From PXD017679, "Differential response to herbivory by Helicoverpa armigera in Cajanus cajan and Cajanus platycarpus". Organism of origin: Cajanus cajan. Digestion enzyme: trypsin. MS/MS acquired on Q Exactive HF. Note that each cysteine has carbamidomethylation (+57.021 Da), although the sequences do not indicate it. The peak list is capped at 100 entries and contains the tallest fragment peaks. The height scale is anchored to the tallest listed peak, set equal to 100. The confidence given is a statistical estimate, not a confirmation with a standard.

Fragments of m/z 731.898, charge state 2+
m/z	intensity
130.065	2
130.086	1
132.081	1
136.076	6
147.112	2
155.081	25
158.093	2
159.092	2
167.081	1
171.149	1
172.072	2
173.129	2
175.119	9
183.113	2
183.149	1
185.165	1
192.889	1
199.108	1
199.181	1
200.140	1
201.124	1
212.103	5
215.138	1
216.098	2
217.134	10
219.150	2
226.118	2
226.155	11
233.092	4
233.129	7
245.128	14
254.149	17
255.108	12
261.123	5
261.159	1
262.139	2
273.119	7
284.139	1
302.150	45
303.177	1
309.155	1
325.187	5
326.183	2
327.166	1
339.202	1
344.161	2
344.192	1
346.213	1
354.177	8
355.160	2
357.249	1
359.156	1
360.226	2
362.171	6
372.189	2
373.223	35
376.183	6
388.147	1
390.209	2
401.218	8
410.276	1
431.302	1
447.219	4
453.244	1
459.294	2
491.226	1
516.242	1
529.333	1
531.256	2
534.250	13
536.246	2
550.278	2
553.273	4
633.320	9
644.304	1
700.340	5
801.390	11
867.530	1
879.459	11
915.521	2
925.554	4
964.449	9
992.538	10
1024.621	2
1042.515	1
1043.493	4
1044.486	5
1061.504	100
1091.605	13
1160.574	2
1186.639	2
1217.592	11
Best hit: GNTVVLFVVSANDK
Assignment confidence: very high
Elemental formula: C65H107N17O21; Monoisotopic mass: 1461.7827 Da; Matched intensity: 21%; Bonds covered: 11 of 13; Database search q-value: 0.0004; Source protein: PsbP C-terminal domain-containing protein (KK1_018674, A0A151TAN4); Location: 234-247; Precursor neutral mass: 1461.781 Da; Order taken from the database: G1-N2, F7-V8
Matched peaks:
- y10, 1091.61
- y5, 534.25
- b3-H2O, 255.11
- y8, 879.46
- y9, 992.54
- y6, 633.32
- b4-H2O, 354.18
- b3, 273.12
- y3, 376.18
- y4, 447.22
- b2, 172.07
- y2, 262.14
- int. VVLF, 459.29
- y1, 147.11
- b4, 372.19
- int. VLF, 360.23
- b4-NH3, 355.16
- a4, 344.19
- b5-H2O, 453.24
- y1-NH3, 130.09
- y5-H2O, 516.24
- int. FVV, 346.21
- int. SAND, 388.15
- y3-NH3, 359.16
Looks chimeric with: FPGVPYTFYSQR (2+, m/z 731.36): y1 175.12, b2 245.13, b3 302.15, y2 303.18, y3 390.21, b4 401.22, y4 553.27, y5 700.34, y6 801.39, y7 964.45, y8 1061.50, y9 1160.57, y10 1217.59